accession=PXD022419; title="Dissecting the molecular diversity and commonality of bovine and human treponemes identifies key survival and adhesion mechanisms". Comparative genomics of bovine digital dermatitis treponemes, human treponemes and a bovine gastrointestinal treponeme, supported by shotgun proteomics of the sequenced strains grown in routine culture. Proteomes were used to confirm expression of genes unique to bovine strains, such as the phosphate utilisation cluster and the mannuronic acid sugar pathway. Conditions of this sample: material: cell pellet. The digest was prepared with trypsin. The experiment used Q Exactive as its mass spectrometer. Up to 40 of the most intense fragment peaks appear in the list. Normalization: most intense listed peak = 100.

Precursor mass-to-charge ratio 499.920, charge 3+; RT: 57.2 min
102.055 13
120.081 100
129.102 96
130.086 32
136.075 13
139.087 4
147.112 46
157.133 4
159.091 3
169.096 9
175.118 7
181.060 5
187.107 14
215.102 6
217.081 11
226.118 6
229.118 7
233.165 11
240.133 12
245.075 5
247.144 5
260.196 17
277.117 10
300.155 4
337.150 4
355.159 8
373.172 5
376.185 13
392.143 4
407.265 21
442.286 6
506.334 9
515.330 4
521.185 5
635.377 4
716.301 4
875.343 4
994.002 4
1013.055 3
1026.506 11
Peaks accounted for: y(1) +K = 147.112, y(2) +I = 260.196, y(3) +F = 407.265, y(4) +V = 506.334, y(5) +E = 635.377, y(8) +DEF = 1026.506, b(2) +VD = 215.102, y(1)-H2O = 129.102, y(1)-NH3 = 130.086, a(2) = 187.107, internal DE-CO = 217.081, internal EV = 229.118, internal DE = 245.075, internal VF = 247.144, internal EF = 277.117, internal DEK-H2O = 355.159, internal DEK = 373.172, internal FEV = 376.185, internal DEF = 392.143, internal DEFE = 521.185, Imm-E = 102.055, Imm-F = 120.081
Possible peptides: {"VDEKDEFEVFIK": "almost certain"}
Calculated mass: 1496.7399 Da | Bond coverage: 7 of 11 | Protein: Large ribosomal subunit protein bL25 (rplY, A0AA87TEQ7) | Position in protein: 66-77 | Order not fixed by the main ion series: V1-D2, E3-K4, D5-F7